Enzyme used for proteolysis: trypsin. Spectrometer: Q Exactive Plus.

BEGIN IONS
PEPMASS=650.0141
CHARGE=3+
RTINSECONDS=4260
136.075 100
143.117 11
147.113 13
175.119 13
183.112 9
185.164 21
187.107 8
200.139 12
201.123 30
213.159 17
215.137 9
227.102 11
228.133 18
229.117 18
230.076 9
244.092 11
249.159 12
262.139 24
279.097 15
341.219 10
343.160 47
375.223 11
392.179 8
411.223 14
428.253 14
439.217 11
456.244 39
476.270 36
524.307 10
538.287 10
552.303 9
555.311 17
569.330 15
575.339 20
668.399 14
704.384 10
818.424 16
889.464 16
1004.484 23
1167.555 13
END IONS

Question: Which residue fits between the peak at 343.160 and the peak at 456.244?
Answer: The match is leucine or isoleucine (L/I): gap 113.084, residue mass 113.084.

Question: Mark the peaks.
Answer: 147.113 is y1; 262.139 is y2; 375.223 is y3; 476.270 is y4; 575.339 is y5; 704.384 is y6; 818.424 is y7; 889.464 is y8; 1004.484 is y9; 1167.555 is y10; 229.117 is b2; 343.160 is b3; 456.244 is b4; 569.330 is b5; 668.399 is b6; 439.217 is b4-NH3; 552.303 is b5-NH3; 201.123 is a2; 185.164 is int. IV-CO; 200.139 is int. NL-CO; 213.159 is int. IV; 215.137 is int. TL; 228.133 is int. NL; 230.076 is int. DN; 244.092 is int. NE; 279.097 is int. YD; 341.219 is int. NLI; 392.179 is int. LYD; 136.075 is immonium Y

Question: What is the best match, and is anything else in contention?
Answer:
#1 LDNLIVLYDANEVTLDK	confident, 99%

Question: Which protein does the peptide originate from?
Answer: Transketolase (PTTT1_LOCUS46362, A0A8J9SVE5), residues 194 to 210.

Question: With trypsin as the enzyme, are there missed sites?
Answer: None were missed.

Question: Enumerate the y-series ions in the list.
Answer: y1, y2, y3, y4, y5, y6, y7, y8, y9 and y10.

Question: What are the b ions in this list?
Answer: b2, b3, b4, b5 and b6.